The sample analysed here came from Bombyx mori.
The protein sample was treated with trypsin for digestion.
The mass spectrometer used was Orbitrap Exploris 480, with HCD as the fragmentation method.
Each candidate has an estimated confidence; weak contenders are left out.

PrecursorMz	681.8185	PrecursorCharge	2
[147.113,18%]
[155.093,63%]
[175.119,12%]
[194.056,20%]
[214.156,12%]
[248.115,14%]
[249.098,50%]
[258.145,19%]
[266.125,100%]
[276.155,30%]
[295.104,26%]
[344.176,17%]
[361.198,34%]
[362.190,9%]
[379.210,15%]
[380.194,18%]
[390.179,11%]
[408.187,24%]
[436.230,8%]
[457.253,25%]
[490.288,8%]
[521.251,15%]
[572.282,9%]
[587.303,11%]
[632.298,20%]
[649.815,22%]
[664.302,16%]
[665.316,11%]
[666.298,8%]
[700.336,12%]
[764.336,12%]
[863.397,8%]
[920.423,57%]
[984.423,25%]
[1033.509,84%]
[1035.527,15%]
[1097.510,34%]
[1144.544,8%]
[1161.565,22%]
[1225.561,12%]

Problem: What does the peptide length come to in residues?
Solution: It contains 12 residues.

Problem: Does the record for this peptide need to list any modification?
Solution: Yes. To report: oxidation on M9.

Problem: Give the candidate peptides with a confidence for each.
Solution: HQLGYQDAM[Oxidation]AGR
Confidence: 0.90
Also possible: none found

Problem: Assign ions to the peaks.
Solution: y1 at 175.119 | b2-H2O at 248.115 | b2-NH3 at 249.098 | b2 at 266.125 | b3-H2O at 361.198 | b3 at 379.210 | b4 at 436.230 | y5-CH4SO at 457.253 | y5 at 521.251 | y6-CH4SO at 572.282 | p-CH4SO(2+) at 649.815 | y7-CH4SO at 700.336 | y7 at 764.336 | y8-CH4SO at 863.397 | y9-CH4SO at 920.423 | y9 at 984.423 | y10-CH4SO at 1033.509 | y10 at 1097.510 | y11-CH4SO at 1161.565 | y11 at 1225.561